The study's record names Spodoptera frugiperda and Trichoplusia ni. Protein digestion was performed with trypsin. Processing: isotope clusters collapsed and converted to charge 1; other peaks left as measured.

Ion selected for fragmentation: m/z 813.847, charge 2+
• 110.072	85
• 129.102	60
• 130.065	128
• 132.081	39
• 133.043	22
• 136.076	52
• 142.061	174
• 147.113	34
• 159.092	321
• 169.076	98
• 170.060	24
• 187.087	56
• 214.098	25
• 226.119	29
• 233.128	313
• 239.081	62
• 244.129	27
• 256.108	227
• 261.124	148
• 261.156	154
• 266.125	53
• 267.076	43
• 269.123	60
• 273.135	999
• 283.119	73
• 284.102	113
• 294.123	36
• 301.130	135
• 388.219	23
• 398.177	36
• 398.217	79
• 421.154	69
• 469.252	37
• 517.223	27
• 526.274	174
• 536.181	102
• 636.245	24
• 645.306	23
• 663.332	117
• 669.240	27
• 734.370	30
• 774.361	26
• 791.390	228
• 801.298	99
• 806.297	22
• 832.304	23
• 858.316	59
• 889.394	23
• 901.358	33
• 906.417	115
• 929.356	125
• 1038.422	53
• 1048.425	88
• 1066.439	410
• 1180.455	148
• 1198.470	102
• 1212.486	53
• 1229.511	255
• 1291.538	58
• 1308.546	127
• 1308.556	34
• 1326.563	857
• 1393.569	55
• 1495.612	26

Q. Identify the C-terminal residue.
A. Lysine [K].

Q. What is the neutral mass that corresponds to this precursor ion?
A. 1625.679 Da, which is the difference m/z − 1.00728 multiplied by 2.

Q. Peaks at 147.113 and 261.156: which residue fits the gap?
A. Subtraction gives 114.043, which matches the residue mass of asparagine (N) (114.043).

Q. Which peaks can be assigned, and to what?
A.
- H immonium, 110.072
- y1-H2O, 129.102
- C(cam) immonium, 133.043
- Y immonium, 136.076
- y1, 147.113
- W immonium, 159.092
- PY-CO internal, 233.128
- y2-NH3, 244.129
- PY internal, 261.124
- y2, 261.156
- GAH internal, 266.125
- a2, 273.135
- b2-H2O, 283.119
- b2-NH3, 284.102
- b2, 301.130
- y3, 398.217
- PYC(cam) internal, 421.154
- y4, 469.252
- y5, 526.274
- PYC(cam)D internal, 536.181
- y6, 663.332
- y7, 734.370
- y8-NH3, 774.361
- y8, 791.390
- y9-NH3, 889.394
- y9, 906.417
- y10, 1066.439
- y11-NH3, 1212.486
- y11, 1229.511
- y12-H2O, 1308.556
- y12, 1326.563
- y13-NH3, 1495.612

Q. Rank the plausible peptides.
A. NWPYC(cam)DGAHGAHNK, 99%

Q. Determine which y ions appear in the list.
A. y1, y2, y3, y4, y5, y6, y7, y8, y9, y10, y11 and y12.

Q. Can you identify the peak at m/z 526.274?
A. m/z 526.274 = y5; the last 5 residues (GAHNK), charge 1+.

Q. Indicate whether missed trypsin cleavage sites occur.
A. There are none.